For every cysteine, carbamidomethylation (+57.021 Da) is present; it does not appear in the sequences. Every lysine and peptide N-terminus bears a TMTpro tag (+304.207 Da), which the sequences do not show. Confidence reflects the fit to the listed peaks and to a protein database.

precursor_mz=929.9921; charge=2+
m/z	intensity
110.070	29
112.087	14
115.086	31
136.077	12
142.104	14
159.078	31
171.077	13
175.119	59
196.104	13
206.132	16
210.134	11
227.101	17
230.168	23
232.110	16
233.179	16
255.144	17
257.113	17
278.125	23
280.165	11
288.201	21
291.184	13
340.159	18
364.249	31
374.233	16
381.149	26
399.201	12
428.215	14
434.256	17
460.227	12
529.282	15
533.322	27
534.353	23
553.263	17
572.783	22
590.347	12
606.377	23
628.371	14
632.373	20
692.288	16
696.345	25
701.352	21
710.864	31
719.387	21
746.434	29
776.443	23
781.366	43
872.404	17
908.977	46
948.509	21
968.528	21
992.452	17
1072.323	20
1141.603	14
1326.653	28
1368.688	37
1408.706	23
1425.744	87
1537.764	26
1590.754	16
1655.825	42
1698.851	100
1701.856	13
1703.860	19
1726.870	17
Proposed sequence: EVGEATGGPELSGVPR - secure
Mass error: -3.3 ppm
Intensity explained: 24%
Bonds covered: 8 of 15
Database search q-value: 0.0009
Measured neutral mass: 1857.970 Da
Residues whose order the peaks leave open: A5-T6, G8-E10, L11-P15
Ions assigned:
y15 1425.744
y1 175.119
y14 1326.653
b2 533.322
y15-NH3 1408.706
b4 719.387
b7 948.509
y10 968.528
b1 434.256
y2-NH3 255.144
immonium R-NH3 112.087
y6 628.371
b3 590.347

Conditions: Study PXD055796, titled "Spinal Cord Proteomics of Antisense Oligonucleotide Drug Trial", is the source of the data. The sample comes from Homo sapiens. Sample details: run type: fraction series; material: spinal cord tissue; extract: high-pH reversed-phase peptide fraction; fraction: 43. enzyme=trypsin. Setup: Orbitrap Astral, HCD.